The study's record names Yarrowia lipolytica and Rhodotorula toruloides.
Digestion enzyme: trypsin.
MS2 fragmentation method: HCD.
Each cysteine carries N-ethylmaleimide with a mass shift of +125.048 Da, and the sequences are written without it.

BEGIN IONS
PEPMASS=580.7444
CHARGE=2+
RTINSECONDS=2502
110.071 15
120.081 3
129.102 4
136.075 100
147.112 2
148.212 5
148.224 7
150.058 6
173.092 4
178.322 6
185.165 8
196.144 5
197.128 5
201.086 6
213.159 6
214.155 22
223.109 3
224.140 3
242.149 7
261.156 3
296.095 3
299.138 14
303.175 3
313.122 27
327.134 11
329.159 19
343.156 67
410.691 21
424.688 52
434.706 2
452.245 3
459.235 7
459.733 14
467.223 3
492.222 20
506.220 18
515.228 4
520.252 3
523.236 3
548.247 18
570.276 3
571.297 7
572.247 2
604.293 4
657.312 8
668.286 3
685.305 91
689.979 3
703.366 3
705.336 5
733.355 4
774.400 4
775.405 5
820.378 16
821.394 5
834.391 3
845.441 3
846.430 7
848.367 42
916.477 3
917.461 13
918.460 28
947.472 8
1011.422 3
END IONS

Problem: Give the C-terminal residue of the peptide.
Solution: M, that is, methionine.

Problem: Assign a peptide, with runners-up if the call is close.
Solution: DRFEHYYM
Match probability: 0.95
Next best: none close

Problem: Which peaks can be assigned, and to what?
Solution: {"immonium H": 110.071, "immonium F": 120.081, "immonium Y": 136.075, "y1": 150.058, "YY-CO internal": 299.138, "y2": 313.122, "YY internal": 327.134, "b5(2+)": 343.156, "b6(2+)": 424.688, "b7(2+)": 506.220, "a4": 520.252, "y7(2+)": 523.236, "b4": 548.247, "RFEH internal": 570.276, "a5": 657.312, "b5-NH3": 668.286, "b5": 685.305, "a6": 820.378, "b6": 848.367}